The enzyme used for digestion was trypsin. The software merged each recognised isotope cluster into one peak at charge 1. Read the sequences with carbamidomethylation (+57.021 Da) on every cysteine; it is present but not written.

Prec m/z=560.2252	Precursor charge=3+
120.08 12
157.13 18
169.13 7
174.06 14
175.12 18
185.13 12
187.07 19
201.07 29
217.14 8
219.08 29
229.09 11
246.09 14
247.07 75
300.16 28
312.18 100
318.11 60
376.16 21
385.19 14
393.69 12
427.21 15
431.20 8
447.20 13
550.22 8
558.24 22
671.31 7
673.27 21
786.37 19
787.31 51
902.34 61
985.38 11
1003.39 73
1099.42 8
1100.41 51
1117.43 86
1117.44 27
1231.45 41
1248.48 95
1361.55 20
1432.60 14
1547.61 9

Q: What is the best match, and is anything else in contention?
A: MDALMNTDNDMDHR
Assignment confidence: confident, 99%
Other candidates: none found

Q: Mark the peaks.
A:
* 312.18 = y2
* 1248.48 = y10
* 1117.43 = y9
* 247.07 = b2
* 1003.39 = y8
* 902.34 = y7
* 318.11 = b3
* 787.31 = y6
* 1100.41 = y9-NH3
* 1231.45 = y10-NH3
* 219.08 = a2
* 300.16 = int. DAL
* 558.24 = y4
* 673.27 = y5
* 1361.55 = y11
* 187.07 = int. DA
* 175.12 = y1
* 157.13 = int. AL-CO
* 427.21 = y3
* 1432.60 = y12
* 246.09 = int. MN
* 185.13 = int. AL
* 985.38 = y8-H2O
* 1547.61 = y13
* 1099.42 = y9-H2O
* 550.22 = y9-H2O²⁺
* 431.20 = b4